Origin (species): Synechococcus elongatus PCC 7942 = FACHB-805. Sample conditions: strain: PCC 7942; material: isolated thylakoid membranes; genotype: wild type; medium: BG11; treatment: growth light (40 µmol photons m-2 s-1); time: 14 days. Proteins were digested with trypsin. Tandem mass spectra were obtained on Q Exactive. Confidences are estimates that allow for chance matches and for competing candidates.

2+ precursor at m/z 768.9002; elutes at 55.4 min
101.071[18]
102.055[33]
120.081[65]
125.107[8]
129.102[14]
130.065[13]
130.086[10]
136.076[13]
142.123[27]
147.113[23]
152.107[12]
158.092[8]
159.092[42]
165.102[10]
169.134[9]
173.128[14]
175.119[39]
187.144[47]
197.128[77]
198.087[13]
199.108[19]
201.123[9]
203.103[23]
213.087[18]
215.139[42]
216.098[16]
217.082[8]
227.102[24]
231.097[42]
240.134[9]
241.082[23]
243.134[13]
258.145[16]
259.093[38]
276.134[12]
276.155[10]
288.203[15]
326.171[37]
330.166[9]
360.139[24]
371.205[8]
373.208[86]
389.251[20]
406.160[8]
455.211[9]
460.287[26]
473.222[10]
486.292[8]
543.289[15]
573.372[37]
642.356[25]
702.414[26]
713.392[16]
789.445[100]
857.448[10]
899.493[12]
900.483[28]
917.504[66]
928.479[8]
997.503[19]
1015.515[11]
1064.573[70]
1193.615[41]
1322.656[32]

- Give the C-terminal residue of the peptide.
  R, that is, arginine.

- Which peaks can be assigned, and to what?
  y1 at 175.119, y2 at 288.203, y3 at 389.251, y4 at 460.287, y5 at 573.372, y6 at 702.414, y7 at 789.445, y8 at 917.504, y9 at 1064.573, y10 at 1193.615, y11 at 1322.656, b2 at 215.139, b4 at 473.222, y1-NH3 at 158.092, y8-H2O at 899.493, y8-NH3 at 900.483, b2-H2O at 197.128, b3-H2O at 326.171, b4-H2O at 455.211, a2 at 187.144, int(QS-H2O) at 198.087, int(TE-CO) at 203.103, int(TE-H2O) at 213.087, int(QS) at 216.098, int(SE) at 217.082, int(TE) at 231.097, int(EE-H2O) at 241.082, int(EL) at 243.134, int(EE) at 259.093, int(FQ) at 276.134, int(SEL) at 330.166, int(TEE) at 360.139, int(EEF) at 406.160, imm Q at 101.071, imm E at 102.055, imm F at 120.081

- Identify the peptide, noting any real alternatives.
  LTEEFQSELATLR (confidence 99%)
Probably mixed in: RVDTAVASGASLEEAWSSIPEK, 3+, precursor 768.39. Ions: y1 at 147.113, y2 at 276.155, b3 at 371.205, y3 at 373.208, y4 at 486.292, b5 at 543.289, b6 at 642.356, b7 at 713.392, b9 at 857.448, b10 at 928.479, b11 at 1015.515